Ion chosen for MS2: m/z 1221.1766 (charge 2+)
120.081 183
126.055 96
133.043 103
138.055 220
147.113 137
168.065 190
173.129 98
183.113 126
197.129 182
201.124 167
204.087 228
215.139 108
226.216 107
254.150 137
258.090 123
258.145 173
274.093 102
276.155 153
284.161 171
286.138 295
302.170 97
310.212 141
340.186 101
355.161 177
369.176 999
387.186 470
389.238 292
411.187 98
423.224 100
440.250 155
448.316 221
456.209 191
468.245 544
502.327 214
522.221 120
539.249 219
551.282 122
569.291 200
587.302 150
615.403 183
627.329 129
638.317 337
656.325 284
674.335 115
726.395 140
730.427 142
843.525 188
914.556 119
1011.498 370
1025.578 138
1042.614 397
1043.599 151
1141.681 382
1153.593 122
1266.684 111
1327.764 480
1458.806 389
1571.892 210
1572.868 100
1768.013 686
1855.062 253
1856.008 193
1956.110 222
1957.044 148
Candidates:
  DGLTVTSPVLMWVQALDIILEK (confidence 99%)
Monoisotopic mass: 2440.3287 Da
Error: +4.1 ppm
Bonds covered: 18 of 21
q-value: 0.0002
Protein: Xylulose kinase (XYLB, O75191)
Protein positions: 57-78
Stretches of unproven order: D1-L3, P8-V9
Explained peaks: {"y1+": 147.113, "internal TV-CO": 173.129, "internal TV-H2O": 183.113, "internal PV": 197.129, "internal TV": 201.124, "internal LT": 215.139, "a3+": 258.145, "y2+": 276.155, "internal SPV": 284.161, "b3+": 286.138, "internal TVT": 302.170, "internal PVL": 310.212, "b4-H2O+": 369.176, "b4+": 387.186, "y3+": 389.238, "b5-H2O+": 468.245, "y4+": 502.327, "b6-H2O+": 569.291, "b6+": 587.302, "y5+": 615.403, "internal PVLMW": 627.329, "b7-H2O+": 656.325, "b7+": 674.335, "y6+": 730.427, "y7+": 843.525, "y8+": 914.556, "y9-NH3+": 1025.578, "y9+": 1042.614, "y10+": 1141.681, "y11+": 1327.764, "y12+": 1458.806, "y13+": 1571.892, "y15+": 1768.013, "y16+": 1855.062, "y17+": 1956.110}

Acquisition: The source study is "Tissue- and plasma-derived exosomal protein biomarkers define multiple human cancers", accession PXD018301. The study's record names Homo sapiens and Mus musculus. Conditions of this sample: strain: 4T1 (breast cancer cell line); material: exosomes from cell culture supernatant; extract: sequential ultracentrifugation, tryptic digest. Digestion: trypsin. MS/MS fragmentation: HCD.